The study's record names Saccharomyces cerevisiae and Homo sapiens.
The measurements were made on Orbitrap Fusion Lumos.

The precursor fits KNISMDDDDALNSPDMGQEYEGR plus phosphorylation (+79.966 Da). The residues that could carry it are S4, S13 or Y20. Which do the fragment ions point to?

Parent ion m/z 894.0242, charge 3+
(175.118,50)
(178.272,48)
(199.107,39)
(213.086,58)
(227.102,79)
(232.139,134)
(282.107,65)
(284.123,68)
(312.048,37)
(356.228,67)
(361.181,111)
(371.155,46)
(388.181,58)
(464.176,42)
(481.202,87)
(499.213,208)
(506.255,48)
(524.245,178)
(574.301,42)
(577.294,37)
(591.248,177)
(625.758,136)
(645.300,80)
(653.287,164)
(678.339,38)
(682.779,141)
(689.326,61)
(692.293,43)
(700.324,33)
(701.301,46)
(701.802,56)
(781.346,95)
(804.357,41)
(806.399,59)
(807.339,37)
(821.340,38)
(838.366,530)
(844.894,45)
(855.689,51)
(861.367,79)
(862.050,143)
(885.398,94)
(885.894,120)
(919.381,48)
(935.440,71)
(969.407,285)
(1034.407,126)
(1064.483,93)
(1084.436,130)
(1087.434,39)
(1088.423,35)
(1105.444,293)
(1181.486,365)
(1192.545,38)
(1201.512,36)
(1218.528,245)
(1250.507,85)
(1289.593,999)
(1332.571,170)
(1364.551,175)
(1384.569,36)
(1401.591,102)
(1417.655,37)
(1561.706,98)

It is on S13, making the peptide KNISMDDDDALNS[+79.9663]PDMGQEYEGR. The evidence from y(7) at 838.366, y(8) at 969.407 and y(10) at 1181.486 fits S13 and not Y20. Supporting ion data: b(10) at 1105.444, b(11) at 1218.528 and b(12) at 1332.571. Fit: S13, not S4.

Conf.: 99%
Fragment matches:
m/z 838.366: y(7)
m/z 1181.486: y(10)
m/z 1105.444: b(10)
m/z 969.407: y(8)
m/z 1218.528: b(11)
m/z 524.245: y(4)
m/z 591.248: y(10)^2
m/z 1364.551: y(12)-H3PO4
m/z 1332.571: b(12)
m/z 653.287: y(5)
m/z 682.779: y(12)-H3PO4^2
m/z 625.758: y(11)-H3PO4^2
m/z 232.139: y(2)
m/z 1084.436: y(9)
m/z 1034.407: b(9)
m/z 361.181: y(3)
m/z 1401.591: b(13)-H3PO4
m/z 781.346: y(6)
m/z 1250.507: y(11)-H3PO4
m/z 861.367: parent-H3PO4^3
m/z 356.228: b(3)
m/z 689.326: b(6)
m/z 213.086: internal PD
m/z 701.802: b(13)-H3PO4^2 isotope
m/z 175.118: y(1)
m/z 919.381: b(8)
m/z 701.301: b(13)-H3PO4^2
m/z 574.301: b(5)
m/z 804.357: b(7)
m/z 1087.434: b(10)-H2O
m/z 821.340: y(7)-NH3
m/z 807.339: b(15)-H3PO4^2
m/z 1201.512: b(11)-NH3
m/z 1088.423: b(10)-NH3